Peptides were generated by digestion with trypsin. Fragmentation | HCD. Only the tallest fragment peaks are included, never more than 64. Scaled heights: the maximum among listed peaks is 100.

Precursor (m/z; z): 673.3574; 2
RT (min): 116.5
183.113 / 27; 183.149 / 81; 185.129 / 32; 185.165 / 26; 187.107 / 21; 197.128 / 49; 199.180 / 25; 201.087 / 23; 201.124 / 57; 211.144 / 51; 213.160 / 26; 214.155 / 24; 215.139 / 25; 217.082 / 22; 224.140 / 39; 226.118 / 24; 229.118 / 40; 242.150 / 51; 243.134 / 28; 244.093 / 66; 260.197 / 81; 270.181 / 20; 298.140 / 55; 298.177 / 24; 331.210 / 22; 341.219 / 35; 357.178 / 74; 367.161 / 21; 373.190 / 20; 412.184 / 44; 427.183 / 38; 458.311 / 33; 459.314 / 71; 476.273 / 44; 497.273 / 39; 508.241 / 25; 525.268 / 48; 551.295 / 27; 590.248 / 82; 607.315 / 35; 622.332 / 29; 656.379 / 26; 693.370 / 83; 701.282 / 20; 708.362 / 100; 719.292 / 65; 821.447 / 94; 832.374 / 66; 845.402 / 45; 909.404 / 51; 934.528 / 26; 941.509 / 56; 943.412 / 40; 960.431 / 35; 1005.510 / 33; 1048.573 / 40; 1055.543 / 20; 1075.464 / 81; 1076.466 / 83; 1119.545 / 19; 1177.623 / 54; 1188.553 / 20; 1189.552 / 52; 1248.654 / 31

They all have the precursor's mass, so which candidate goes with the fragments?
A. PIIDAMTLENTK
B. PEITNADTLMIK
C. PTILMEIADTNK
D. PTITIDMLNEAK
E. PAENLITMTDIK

E fits best.

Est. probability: 0.99
Peak identities: 260.197 -> y2, 476.273 -> y4, 607.315 -> y5, 708.362 -> y6, 821.447 -> y7, 934.528 -> y8, 1048.573 -> y9, 1177.623 -> y10, 1248.654 -> y11, 298.140 -> b3, 412.184 -> b4, 525.268 -> b5, 508.241 -> b5-NH3, 497.273 -> a5, 341.219 -> NLI internal, 357.178 -> ENL internal